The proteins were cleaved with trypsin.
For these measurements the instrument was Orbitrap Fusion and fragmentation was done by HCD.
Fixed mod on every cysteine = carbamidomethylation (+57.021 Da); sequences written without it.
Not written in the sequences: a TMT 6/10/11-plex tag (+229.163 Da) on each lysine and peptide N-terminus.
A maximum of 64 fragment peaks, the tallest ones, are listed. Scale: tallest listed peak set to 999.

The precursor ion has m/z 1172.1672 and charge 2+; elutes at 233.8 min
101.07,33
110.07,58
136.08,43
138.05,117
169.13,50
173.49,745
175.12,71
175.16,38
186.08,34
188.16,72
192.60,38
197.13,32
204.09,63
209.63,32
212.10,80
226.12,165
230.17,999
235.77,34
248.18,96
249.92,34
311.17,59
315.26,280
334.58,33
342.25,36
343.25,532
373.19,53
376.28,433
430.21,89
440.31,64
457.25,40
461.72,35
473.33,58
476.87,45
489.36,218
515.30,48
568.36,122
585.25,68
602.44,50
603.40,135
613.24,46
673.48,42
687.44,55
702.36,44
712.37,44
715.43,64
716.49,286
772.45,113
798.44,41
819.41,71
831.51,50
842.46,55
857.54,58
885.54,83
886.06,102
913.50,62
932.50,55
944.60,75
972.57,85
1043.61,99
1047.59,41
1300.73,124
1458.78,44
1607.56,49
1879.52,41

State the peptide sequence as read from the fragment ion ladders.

With a charge of 2+, the precursor at m/z 1172.1672 amounts to 2342.320 Da as a neutral molecule.

y series, read from the C-terminus, beginning at water plus a proton (19.018):
y1 376.28: +357.26 = K(+229.16)
y2 489.36: +113.08 = L/I
y3 603.40: +114.04 = N
y4 716.49: +113.09 = L/I
y5 831.51: +115.02 = D
y6 944.60: +113.09 = L/I
y(n) 1300.73: +356.13 = an unassigned stretch
Step from the last y ion to MH+: 1042.60 = an unassigned stretch

The b series goes from the N-terminus, and its starting value is a proton (1.007):
b1 343.25: +342.24 = L/I with the terminal +229.16
b2 440.31: +97.06 = P
b3 568.36: +128.05 = Q
b4 715.43: +147.07 = F
b5 772.45: +57.02 = G
b6 885.54: +113.09 = L/I
b7 972.57: +87.03 = S
b8 1043.61: +71.04 = A

That gives LPQFGLSA(356.13 Da)LDLNLK; these steps do not settle the rest. Mass does not tell L from I, so L stands for either.

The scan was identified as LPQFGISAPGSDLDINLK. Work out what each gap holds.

The gap of 356.13 is PGSD, calculated 356.133.
Calculated mass 2342.325 Da; observed 2342.320 Da.

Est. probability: 0.99
Peaks accounted for: y(1) = 376.28; y(2) = 489.36; y(3) = 603.40; y(4) = 716.49; y(5) = 831.51; y(6) = 944.60; y(10) = 1300.73; b(1) = 343.25; b(2) = 440.31; b(3) = 568.36; b(4) = 715.43; b(5) = 772.45; b(6) = 885.54; b(7) = 972.57; b(8) = 1043.61; a(1) = 315.26; a(4) = 687.44; a(6) = 857.54; int. APG = 226.12; int. PQF = 373.19; int. PQFG = 430.21; int. PGSDLD = 585.25; immonium Q = 101.07; cleaved tag = 230.17